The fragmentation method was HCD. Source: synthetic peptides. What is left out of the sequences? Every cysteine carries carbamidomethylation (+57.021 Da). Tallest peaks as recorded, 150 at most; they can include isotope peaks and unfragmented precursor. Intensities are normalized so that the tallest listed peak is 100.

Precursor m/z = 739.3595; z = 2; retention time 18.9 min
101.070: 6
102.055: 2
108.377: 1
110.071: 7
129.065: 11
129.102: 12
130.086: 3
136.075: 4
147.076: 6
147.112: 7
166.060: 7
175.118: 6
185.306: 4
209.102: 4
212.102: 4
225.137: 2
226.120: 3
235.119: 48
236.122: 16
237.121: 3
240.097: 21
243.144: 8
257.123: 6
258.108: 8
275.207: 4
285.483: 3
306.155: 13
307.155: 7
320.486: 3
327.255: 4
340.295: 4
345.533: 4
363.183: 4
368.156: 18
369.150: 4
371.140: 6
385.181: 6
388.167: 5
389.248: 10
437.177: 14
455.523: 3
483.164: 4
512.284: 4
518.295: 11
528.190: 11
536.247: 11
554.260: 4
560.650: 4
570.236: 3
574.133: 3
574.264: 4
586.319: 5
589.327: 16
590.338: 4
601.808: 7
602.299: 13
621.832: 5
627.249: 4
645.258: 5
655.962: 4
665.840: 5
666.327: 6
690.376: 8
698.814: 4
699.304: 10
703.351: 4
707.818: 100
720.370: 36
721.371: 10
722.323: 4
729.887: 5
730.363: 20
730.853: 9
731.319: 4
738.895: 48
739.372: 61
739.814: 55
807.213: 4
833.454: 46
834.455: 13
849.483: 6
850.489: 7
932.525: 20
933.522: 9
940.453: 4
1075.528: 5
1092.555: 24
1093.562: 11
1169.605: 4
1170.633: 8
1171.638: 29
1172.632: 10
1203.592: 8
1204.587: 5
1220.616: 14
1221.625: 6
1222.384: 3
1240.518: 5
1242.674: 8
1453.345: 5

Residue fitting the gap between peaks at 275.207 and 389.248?
Gap 114.041: asparagine (N), residue mass 114.043.

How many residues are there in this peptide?
The peptide is 12 residues long.

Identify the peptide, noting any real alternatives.
EQQCVIMAENKK
ID confidence: 0.99
Also possible: n/a

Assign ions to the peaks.
imm Q = 101.07 | a1 = 102.06 | y1-H2O = 129.10 | y1-NH3 = 130.09 | y1 = 147.11 | b2-H2O = 240.10 | internal NK = 243.14 | internal QQ = 257.12 | b2 = 258.11 | y2 = 275.21 | b3-H2O = 368.16 | internal QCV = 388.17 | y3 = 389.25 | y4 = 518.30 | b4-H2O = 528.19 | y5 = 589.33 | y10-H2O(2+) = 601.81 | y10-NH3(2+) = 602.30 | b5-H2O = 627.25 | b5 = 645.26 | y11-H2O(2+) = 665.84 | y11-NH3(2+) = 666.33 | y6-NH3 = 703.35 | y6 = 720.37 | y6 13C = 721.37 | p-H2O(2+) = 730.36 | p-NH3(2+) = 730.85 | y7 = 833.45 | y7 13C = 834.46 | y8 = 932.53 | y8 13C = 933.52 | y9-NH3 = 1075.53 | y9 = 1092.56 | y9 13C = 1093.56 | y10-NH3 = 1203.59 | y10-NH3 13C = 1204.59 | y10 = 1220.62 | y10 13C = 1221.63

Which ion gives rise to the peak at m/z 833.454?
m/z 833.454 is due to y7, that is, the last 7 residues (IMAENKK), charge 1+.

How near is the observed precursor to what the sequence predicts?
The error is -1.4 ppm, given a calculated m/z of 739.3605.